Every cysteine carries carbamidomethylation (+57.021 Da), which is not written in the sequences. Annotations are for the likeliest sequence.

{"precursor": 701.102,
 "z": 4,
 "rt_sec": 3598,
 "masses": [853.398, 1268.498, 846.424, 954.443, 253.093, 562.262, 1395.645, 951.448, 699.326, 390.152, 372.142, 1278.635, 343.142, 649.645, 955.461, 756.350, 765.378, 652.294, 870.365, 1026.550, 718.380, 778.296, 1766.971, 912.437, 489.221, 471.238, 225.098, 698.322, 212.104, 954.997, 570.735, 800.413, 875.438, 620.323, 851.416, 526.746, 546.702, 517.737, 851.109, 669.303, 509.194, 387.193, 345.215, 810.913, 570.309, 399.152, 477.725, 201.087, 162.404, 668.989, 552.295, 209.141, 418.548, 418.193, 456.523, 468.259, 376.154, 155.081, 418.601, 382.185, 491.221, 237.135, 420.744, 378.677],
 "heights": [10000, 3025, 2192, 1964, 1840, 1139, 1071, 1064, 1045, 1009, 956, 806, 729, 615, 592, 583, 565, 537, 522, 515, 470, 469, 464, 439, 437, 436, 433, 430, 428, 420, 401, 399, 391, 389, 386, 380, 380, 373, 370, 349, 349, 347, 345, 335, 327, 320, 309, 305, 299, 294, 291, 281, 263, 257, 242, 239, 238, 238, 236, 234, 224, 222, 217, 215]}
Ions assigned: 345.215 (y3), 562.262 (y5), 699.326 (y6), 756.350 (y7), 378.677 (y7(2+)), 853.398 (y8), 954.443 (y9), 477.725 (y9(2+)), 1395.645 (y13), 698.322 (y13(2+)), 253.093 (b2), 390.152 (b3), 489.221 (b4), 652.294 (b5), 765.378 (b6), 951.448 (b8), 526.746 (b9(2+)), 1278.635 (b11), 418.193 (y8-H2O(2+)), 372.142 (b3-H2O), 517.737 (b9-H2O(2+)), 800.413 (b14-H2O(2+)), 225.098 (a2), 155.081 (internal-PG), 209.141 (internal-HV-CO), 212.104 (internal-PN), 237.135 (internal-HV), 343.142 (internal-PNM), 471.238 (internal-KPNM), 509.194 (internal-PGHGC)
Peptide: DHHVYLEGTLLKPNMVTPGHGCPTK
Match probability: 99%
Mods: only the fixed ones | Matched intensity: 63% | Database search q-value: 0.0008 | Precursor neutral mass: 2800.379 Da | Order not shown by the fragments: D1-H2, E7-G8, P13-V16, G21-C22, P23-K25

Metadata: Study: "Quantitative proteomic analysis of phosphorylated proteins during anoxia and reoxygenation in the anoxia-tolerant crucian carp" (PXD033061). The sample is from Carassius carassius. The study asks how protein phosphorylation in the brain and liver of the anoxia-tolerant crucian carp changes during anoxia and reoxygenation. Fish were kept 5 days in normoxia, 5 days in anoxia, or 5 days in anoxia followed by 1 day of reoxygenation, and phosphopeptides were quantified label-free. This deposit holds only brain runs. Sample details: material: brain; extract: phosphopeptides (TiO2 enrichment). enzyme=trypsin. The spectra were recorded on Q Exactive.